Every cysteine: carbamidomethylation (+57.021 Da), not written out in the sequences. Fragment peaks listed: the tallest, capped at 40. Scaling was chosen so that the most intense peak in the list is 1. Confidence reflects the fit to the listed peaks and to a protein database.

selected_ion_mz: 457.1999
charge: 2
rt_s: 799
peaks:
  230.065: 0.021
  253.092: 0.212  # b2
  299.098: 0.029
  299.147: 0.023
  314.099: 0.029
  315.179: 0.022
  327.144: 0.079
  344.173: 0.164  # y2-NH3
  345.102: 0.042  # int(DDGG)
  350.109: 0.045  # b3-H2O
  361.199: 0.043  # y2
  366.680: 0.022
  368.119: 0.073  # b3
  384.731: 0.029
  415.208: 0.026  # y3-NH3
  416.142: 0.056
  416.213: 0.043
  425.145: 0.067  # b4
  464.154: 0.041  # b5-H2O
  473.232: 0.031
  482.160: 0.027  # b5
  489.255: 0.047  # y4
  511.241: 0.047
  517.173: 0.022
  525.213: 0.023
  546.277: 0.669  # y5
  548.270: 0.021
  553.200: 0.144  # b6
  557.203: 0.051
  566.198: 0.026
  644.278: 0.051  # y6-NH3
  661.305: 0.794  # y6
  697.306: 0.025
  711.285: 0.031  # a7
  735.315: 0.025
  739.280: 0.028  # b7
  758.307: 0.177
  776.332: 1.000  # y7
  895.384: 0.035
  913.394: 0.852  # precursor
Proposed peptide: HDDGGAWR 99%
Mods: none
Monoisotopic mass: 912.3838 Da
Share of listed intensity explained: 84%
Protein match: Riboflavin synthase (CCNA_00930, A0A0H3C6P4)
Position in protein: 112-119
Organism: Caulobacter vibrioides
Order not shown by the fragments: none

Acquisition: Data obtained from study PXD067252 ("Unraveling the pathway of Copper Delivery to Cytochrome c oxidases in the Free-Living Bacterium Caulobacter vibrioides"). This one is from Caulobacter vibrioides NA1000. Conditions of this sample: strain: NA1000; material: whole cells. Cleaved with trypsin. What were the spectra measured on? timsTOF Pro.